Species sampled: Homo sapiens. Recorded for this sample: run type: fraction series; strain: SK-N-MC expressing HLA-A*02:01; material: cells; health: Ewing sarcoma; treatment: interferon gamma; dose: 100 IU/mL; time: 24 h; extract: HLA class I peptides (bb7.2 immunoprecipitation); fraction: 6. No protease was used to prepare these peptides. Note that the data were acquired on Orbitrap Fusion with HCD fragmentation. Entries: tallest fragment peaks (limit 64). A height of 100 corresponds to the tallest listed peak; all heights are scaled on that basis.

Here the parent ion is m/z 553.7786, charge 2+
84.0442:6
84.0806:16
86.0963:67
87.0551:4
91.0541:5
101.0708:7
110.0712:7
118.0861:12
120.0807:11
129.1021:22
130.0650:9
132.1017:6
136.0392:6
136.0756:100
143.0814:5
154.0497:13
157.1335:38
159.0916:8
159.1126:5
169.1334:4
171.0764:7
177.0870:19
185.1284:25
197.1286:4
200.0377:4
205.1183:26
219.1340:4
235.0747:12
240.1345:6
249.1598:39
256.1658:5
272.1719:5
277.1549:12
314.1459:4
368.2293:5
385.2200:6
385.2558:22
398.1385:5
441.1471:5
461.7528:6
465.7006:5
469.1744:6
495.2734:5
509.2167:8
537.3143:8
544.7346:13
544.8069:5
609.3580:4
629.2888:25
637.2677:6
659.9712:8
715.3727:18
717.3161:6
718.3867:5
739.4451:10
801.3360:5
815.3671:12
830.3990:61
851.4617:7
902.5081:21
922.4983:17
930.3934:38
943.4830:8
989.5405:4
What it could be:
* YLDSNEPRL (prob. 99%)
Monoisotopic mass: 1105.5404 Da | Share of listed intensity explained: 40% | Bond coverage: 5 of 8 | Taxon: Homo sapiens | Neutral mass: 1105.543 Da | Order taken from the database: S4-E6, P7-R8
Peaks accounted for:
84.04 imm E-H2O
86.10 imm L/I
87.06 imm N
132.10 y1
136.08 imm Y
249.16 a2
277.15 b2
368.23 y3-NH3
385.26 y3
715.37 y6
801.34 b7-H2O
830.40 y7
943.48 y8
Likely also present: ALANQKLYSV [z=2] - y1 118.09, b2 185.13, y2 205.12, b3 256.17, y5 609.36, b7 739.45, y7 851.46, b8 902.51, y8 922.50, b9 989.54